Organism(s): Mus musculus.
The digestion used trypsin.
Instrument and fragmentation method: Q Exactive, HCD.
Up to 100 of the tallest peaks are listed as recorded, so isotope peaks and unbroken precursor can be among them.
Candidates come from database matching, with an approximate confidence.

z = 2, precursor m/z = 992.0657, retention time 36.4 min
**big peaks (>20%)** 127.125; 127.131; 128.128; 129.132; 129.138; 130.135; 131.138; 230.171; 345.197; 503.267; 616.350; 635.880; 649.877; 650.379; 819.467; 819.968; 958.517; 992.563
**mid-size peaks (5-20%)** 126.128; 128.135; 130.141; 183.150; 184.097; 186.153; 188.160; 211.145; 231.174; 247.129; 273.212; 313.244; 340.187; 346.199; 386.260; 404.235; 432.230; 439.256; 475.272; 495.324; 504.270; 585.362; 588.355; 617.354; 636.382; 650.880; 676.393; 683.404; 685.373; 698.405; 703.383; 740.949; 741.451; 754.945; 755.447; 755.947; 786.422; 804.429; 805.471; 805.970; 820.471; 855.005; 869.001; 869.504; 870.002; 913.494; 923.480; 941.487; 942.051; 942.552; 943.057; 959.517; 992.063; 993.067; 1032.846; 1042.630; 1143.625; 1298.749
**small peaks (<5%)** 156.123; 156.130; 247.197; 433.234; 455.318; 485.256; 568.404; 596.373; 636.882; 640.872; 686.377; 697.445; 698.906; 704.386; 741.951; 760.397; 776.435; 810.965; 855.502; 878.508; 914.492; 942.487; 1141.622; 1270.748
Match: [TMT6plex]-DSALSTHK[Succinyl]PIEVK[TMT6plex]
Probability correct: 0.80
Fragment annotation: tag reporter (126.128), tag reporter (127.125), tag reporter (127.131), tag reporter (128.128), tag reporter (128.135), tag reporter (129.132), tag reporter (129.138), tag reporter (130.135), tag reporter (130.141), tag reporter (131.138), whole tag (230.171), whole tag 13C (231.174), internal PIE (340.187), b1 (345.197), b1 13C (346.199), a2 (404.235), b2 (432.230), b2 13C (433.234), internal K[Succinyl]PI (439.256), a3 (475.272), b3-H2O (485.256), b3 (503.267), b3 13C (504.270), a4 (588.355), b4 (616.350), b4 13C (617.354), y8^2 (640.872), b5-H2O (685.373), b5-H2O 13C (686.377), b5 (703.383), b5 13C (704.386), a6 (776.435), b6-H2O (786.422), b6 (804.429), y12-H2O^2 (810.965), a7 (913.494), a7 13C (914.492), b7-H2O (923.480), b7 (941.487), b7 13C (942.487), prec^2 (992.063), prec^2 13C (992.563), prec^2 13C2 (993.067), y6 (1042.630)